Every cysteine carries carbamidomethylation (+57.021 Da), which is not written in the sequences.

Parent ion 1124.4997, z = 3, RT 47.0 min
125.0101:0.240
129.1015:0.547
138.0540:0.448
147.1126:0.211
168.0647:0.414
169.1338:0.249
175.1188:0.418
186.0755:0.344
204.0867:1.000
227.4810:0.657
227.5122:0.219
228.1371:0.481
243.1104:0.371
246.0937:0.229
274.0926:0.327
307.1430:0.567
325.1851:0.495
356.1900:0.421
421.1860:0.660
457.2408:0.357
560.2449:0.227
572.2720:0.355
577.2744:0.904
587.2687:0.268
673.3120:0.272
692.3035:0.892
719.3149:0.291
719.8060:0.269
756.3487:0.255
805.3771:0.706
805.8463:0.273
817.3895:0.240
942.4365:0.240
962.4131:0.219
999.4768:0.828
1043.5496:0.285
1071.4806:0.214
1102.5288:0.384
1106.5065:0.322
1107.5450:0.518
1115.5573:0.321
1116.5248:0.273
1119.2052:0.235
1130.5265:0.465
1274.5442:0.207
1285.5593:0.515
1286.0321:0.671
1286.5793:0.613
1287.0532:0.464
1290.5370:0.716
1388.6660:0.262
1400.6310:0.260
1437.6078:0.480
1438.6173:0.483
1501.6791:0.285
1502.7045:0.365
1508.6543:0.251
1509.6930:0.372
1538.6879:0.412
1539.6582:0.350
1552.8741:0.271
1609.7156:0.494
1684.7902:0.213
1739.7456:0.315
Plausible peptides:
1. INQTDTKPVQMMN[+0.9840]MEATFCMGHIDGVNCK [55%]
2. INQTDTKPVQ[+0.9840]MMNMEATFCMGHIDGVNCK [25%]
3. INQTDTKPVQMMNMEATFCMGHIDGVNCK selected as M+1 [10%]
Fragment annotation for the leading candidate:
mz,ion
147.11,y1
307.14,y2
421.19,y3
577.27,y5
692.30,y6
805.38,y7
942.44,y8
999.48,y9
1130.53,y10
1290.54,y11
1437.61,y12
719.31,y12²⁺
1609.72,y14
1286.03,y22²⁺
1400.63,y24²⁺
1508.65,y26²⁺
228.14,b2
356.19,b3
457.24,b4
572.27,b5
673.31,b6
1502.70,b13
129.10,y1-H2O
560.24,y5-NH3
243.11,NQ internal
325.19,PVQ internal
587.27,PVQMM internal
1438.62,y12 isotope

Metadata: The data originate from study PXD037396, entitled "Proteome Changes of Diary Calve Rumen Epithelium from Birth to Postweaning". Sample origin: Bos taurus. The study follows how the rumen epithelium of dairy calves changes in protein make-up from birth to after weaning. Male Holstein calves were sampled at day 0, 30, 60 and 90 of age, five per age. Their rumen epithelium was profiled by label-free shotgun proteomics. Sample conditions: strain: Holstein; material: rumen epithelium. Protease for the digest: trypsin. Acquisition: HCD on Q Exactive HF.